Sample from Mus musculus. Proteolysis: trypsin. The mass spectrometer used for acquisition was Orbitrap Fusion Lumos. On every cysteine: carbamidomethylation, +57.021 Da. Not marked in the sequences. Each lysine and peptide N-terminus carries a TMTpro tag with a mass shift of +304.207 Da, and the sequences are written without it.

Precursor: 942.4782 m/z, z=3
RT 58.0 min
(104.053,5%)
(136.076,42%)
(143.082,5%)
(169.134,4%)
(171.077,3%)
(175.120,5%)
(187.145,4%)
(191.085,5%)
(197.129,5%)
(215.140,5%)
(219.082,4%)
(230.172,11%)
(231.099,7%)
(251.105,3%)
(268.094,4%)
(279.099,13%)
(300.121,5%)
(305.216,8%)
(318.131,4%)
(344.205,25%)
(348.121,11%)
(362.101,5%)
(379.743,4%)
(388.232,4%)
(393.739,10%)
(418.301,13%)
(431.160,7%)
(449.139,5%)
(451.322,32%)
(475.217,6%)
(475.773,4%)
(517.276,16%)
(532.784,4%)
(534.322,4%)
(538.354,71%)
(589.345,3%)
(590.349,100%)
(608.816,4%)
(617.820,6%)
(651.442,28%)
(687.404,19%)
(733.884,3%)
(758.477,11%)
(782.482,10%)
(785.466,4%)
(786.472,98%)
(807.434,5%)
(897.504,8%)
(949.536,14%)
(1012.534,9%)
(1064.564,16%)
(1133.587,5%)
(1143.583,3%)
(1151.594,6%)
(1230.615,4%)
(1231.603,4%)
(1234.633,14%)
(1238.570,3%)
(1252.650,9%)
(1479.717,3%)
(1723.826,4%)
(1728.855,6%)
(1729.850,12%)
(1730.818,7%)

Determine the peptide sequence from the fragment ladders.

The 3+ precursor at m/z 942.4782 corresponds to a neutral mass of 2824.413 Da.

Start at 19.018 (water plus a proton) and follow the y series from the C-terminus:
y1 451.322: +432.304 = K(+304.21)
y2 538.354: +87.032 = S
y3 651.442: +113.088 = L/I
y4 782.482: +131.040 = M
y5 897.504: +115.022 = D
y6 1012.534: +115.030 = D
y7 1143.583: +131.049 = M
y8 1230.615: +87.032 = S
How far from the last y ion to MH+? 1594.81 = a stretch of undetermined residues

b series (read from the N-terminus; start 1.007, a proton):
b1 418.301: +417.294 = L/I with the terminal +304.21
b3 590.349: +172.048 = a gap that fits D + G (order open)
b4 687.404: +97.055 = P
b5 786.472: +99.068 = V
b6 949.536: +163.064 = Y
b7 1064.564: +115.028 = D
b8 1151.594: +87.030 = S
b9 1252.650: +101.056 = T

Given the precursor mass, the b ion at 1252.650 and the y ion at 1230.615 break bonds that are 343.16 apart: a stretch of undetermined residues

So far the sequence reads L<gap 172.048>PVYDST<gap 343.16>SMDDMLSK, with masses in place of the unread parts. I and L are not distinguished.

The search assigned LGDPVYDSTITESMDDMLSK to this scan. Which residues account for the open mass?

GD weighs 172.048, for the gap of 172.048.
ITE weighs 343.174, for the gap of 343.16.
Its calculated mass is 2824.401 Da, and the precursor gives 2824.413.

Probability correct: 99%
Annotated peaks:
  104.05 M immonium
  136.08 Y immonium
  169.13 internal-PV-CO
  187.15 internal-TI-CO
  191.09 internal-SM-CO
  197.13 internal-PV
  215.14 internal-TI
  219.08 internal-SM
  231.10 internal-TE
  251.11 internal-YD-CO
  279.10 internal-YD
  300.12 internal-TES-H2O
  305.22 cleaved tag
  318.13 internal-TES
  362.10 internal-MDD
  418.30 b(1)
  449.14 internal-SMDD
  451.32 y(1)
  538.35 y(2)
  590.35 b(3)
  651.44 y(3)
  687.40 b(4)
  758.48 a(5)
  782.48 y(4)
  786.47 b(5)
  897.50 y(5)
  949.54 b(6)
  1012.53 y(6)
  1064.56 b(7)
  1133.59 b(8)-H2O
  1143.58 y(7)
  1151.59 b(8)
  1230.62 y(8)
  1234.63 b(9)-H2O
  1252.65 b(9)
Further peaks fit a co-eluting peptide: TGALCWFLDEAAAR [z=2] - y(1) 175.12, y(4) 388.23, y(5) 517.28, b(3) 534.32, b(5) 807.43, y(10) 1238.57, y(13) 1479.72